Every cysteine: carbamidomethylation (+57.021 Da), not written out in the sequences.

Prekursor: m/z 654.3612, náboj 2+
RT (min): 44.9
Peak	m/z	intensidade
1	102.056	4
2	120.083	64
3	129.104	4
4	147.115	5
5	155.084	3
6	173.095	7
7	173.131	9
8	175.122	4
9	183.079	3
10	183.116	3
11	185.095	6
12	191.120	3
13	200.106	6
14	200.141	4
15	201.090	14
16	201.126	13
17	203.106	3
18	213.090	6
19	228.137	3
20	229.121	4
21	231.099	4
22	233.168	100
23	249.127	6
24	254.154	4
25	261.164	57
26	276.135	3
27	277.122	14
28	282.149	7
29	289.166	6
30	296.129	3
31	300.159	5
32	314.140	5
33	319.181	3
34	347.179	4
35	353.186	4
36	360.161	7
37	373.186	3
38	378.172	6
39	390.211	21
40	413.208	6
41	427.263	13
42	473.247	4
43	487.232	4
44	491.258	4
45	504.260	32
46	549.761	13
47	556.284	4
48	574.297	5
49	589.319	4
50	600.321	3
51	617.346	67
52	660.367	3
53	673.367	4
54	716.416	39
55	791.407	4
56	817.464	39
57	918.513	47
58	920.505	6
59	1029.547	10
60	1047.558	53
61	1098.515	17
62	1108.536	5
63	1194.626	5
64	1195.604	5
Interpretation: LFETTVINTGGR (high)
Modifications: none
Molecular formula: C57H94N16O19
Share of listed intensity explained: 80%
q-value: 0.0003
From protein: Osmotically inducible protein C (CNY62_09970, A0A1D2LZ74)
Residues: 4-15
Taxon: Brochothrix thermosphacta
Neutral mass: 1306.708 Da
Peak identities:
- y1, 175.122
- y3, 289.166
- y4, 390.211
- y5, 504.260
- y6, 617.346
- y7, 716.416
- y8, 817.464
- y9, 918.513
- y10, 1047.558
- y11, 1194.626
- b2, 261.164
- b4, 491.258
- y4-NH3, 373.186
- y5-NH3, 487.232
- y6-NH3, 600.321
- y10-H2O, 1029.547
- b4-H2O, 473.247
- b5-H2O, 574.297
- b6-H2O, 673.367
- a2, 233.168
- internal TV-CO, 173.131
- internal TV-H2O, 183.116
- internal TT-H2O, 185.095
- internal IN-CO, 200.141
- internal TV, 201.126
- internal TT, 203.106
- internal ET-H2O, 213.090
- internal IN, 228.137
- internal ET, 231.099
- internal FE-CO, 249.127
- internal FE, 277.122
- internal FET-H2O, 360.161
- internal FET, 378.172
- Imm-E, 102.056
- Imm-F, 120.083

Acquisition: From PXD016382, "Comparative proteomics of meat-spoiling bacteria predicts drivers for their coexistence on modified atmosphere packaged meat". Experimental condition: material: bacterial cells; medium: meat simulation medium; time: exponential growth phase. Protein digestion was performed with trypsin. Acquired on Q Exactive HF-X with HCD.